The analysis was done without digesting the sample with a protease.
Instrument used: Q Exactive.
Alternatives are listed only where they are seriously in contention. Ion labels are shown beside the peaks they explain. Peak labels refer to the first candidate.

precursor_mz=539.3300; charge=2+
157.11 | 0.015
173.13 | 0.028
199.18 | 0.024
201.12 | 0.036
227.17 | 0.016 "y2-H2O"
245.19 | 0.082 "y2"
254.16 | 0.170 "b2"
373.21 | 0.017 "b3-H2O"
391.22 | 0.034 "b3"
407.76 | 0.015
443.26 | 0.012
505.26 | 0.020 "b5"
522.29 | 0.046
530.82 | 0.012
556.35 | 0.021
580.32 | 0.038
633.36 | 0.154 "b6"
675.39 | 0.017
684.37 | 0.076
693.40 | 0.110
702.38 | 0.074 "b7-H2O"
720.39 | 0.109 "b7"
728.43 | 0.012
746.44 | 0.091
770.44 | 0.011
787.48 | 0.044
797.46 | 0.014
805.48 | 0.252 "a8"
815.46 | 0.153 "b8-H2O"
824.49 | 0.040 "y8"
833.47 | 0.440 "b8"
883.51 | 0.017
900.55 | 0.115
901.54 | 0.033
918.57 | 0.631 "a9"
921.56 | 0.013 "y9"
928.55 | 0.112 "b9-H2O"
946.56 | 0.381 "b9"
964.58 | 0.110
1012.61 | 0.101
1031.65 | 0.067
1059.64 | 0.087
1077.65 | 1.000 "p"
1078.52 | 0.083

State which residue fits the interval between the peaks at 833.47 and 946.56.
Difference 113.09, in line with leucine or isoleucine (L/I) (residue mass 113.08).

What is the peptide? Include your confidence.
RPHGGKSLLL [99%]

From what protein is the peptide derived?
Thioredoxin domain-containing protein 11 (TXNDC11, Q6PKC3), residues 359 to 368.

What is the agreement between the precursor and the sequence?
Referenced to the computed m/z of 539.3300, the error is 0.0 ppm.

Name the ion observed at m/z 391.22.
The peak at m/z 391.22 belongs to b3, i.e. the first 3 residues (RPH), charge 1+.